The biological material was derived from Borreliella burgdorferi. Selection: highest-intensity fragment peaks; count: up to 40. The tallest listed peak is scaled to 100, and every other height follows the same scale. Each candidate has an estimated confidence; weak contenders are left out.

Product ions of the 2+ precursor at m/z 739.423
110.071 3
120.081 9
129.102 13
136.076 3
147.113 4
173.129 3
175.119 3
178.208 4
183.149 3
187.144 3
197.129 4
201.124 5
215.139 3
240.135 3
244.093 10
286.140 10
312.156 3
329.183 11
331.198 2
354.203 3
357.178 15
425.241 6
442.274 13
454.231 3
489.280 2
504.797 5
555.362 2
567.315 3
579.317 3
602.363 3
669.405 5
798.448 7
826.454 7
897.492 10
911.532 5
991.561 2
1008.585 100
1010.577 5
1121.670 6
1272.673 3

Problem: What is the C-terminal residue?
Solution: That is arginine (R).

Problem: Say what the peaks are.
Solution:
  1008.59 y9
  357.18 b4
  442.27 y4
  329.18 a4
  244.09 int. EN
  286.14 b3
  798.45 y7
  1121.67 y10
  669.41 y6
  911.53 y8
  504.80 y9++
  454.23 int. PLEN
  175.12 y1
  567.32 b6
  555.36 y5
  991.56 y9-NH3

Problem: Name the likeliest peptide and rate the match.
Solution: {"IGN(deam)ALPLENIPIGR": 0.99}

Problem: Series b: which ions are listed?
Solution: b3, b4 and b6.

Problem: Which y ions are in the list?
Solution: y1, y4, y5, y6, y7, y8, y9 and y10.